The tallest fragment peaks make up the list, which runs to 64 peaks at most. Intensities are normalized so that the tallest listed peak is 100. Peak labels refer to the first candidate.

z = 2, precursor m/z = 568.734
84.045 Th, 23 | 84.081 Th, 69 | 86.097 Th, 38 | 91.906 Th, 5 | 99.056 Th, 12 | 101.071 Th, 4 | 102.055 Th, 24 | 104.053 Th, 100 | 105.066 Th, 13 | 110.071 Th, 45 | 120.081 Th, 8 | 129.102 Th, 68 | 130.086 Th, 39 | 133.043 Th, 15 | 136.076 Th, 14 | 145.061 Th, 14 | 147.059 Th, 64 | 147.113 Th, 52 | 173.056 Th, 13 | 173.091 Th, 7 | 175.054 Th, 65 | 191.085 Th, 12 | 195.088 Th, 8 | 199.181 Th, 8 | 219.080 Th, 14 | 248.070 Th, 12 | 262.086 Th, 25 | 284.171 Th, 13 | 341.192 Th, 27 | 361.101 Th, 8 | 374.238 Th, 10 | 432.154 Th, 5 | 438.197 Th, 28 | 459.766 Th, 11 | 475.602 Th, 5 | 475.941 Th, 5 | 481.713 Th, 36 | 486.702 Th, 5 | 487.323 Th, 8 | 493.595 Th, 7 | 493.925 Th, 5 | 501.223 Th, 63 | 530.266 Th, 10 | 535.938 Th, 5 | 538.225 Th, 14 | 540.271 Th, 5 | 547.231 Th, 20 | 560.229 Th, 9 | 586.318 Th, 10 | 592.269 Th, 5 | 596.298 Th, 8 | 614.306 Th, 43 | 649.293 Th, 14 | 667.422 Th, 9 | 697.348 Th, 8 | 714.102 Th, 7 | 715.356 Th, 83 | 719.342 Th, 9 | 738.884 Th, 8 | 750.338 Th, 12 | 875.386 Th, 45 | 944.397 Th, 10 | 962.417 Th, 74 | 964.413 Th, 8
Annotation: 104.053 -> immonium M; 715.356 -> y6; 962.417 -> y8; 84.081 -> immonium K-NH3; 129.102 -> y1-H2O; 175.054 -> b1; 147.059 -> a1; 501.223 -> y4; 147.113 -> y1; 110.071 -> immonium H; 875.386 -> y7; 614.306 -> y5; 130.086 -> y1-NH3; 86.097 -> immonium L/I; 481.713 -> y8^2; 438.197 -> y7^2; 341.192 -> y3; 262.086 -> b2; 133.043 -> immonium C(cam); 284.171 -> y2; 248.070 -> internal-SC[Carbamidomethyl]; 195.088 -> internal-GH; 697.348 -> y6-H2O
First choice: [Carbamyl]-MSC[Carbamidomethyl]TIC[Carbamidomethyl]GHK
Posterior probability: 90%
Close rivals: none close
Modifications: carbamylation on the N-terminus, carbamidomethylation on C3 and carbamidomethylation on C6; Formula: C43H73N15O15S3; Calculated monoisotopic mass: 1135.4573 Da; Matched intensity: 72%; Bonds covered: 8 of 8; Protein match: Zinc finger and BTB domain-containing protein 25 (ZBTB25, P24278); Residues the ladder does not order: none

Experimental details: Species of origin: Homo sapiens. Sample conditions: strain: U2OS; treatment: hydroxyurea; time: 2 h; extract: His10-SUMO-2 conjugate purification (denaturing). The proteins were cleaved with trypsin. Precursor fragmentation: HCD.